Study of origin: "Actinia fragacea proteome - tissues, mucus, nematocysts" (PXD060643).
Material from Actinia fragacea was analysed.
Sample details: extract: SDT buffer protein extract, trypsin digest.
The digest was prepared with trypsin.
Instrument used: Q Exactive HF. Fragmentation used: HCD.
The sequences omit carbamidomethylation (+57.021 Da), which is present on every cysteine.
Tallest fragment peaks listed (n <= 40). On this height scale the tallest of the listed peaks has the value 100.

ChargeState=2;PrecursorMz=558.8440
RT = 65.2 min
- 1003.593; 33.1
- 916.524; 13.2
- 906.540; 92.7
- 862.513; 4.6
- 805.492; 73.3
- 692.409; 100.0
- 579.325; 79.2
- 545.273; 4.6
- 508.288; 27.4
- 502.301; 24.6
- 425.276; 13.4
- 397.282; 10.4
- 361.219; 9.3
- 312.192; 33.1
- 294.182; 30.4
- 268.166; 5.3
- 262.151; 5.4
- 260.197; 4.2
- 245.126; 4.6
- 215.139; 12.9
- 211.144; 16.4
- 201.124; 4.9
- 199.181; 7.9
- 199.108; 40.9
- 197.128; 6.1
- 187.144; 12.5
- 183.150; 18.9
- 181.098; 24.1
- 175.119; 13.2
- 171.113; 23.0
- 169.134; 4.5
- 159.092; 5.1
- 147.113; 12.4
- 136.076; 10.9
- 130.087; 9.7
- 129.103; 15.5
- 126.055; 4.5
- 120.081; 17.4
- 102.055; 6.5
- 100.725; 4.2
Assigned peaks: 175.119: y(1) +R, 262.151: y(2) +S, 361.219: y(3) +V, 508.288: y(4) +F, 579.325: y(5) +A, 692.409: y(6) +I, 805.492: y(7) +I, 906.540: y(8) +T, 1003.593: y(9) +P, 502.301: y(9)²⁺, 211.144: b(2) +IP, 312.192: b(3) +T, 425.276: b(4) +I, 245.126: y(2)-NH3, 294.182: b(3)-H2O, 183.150: a(2), 397.282: a(4), 171.113: internal PT-CO, 181.098: internal PT-H2O, 187.144: internal TI-CO, 197.128: internal TI-H2O, 199.108: internal PT, 215.139: internal TI, 120.081: imm. F
Sequence: IPTIIAFVSR 0.99
Calculated mass: 1115.6703 Da
Precursor mass error: +2.8 ppm
Backbone bonds with an ion: 9 of 9
Protein match: Fumarylacetoacetate hydrolase domain-containing protein 2-like (LOC116302201, A0A6P8IKK9)
Residues whose order the peaks leave open: none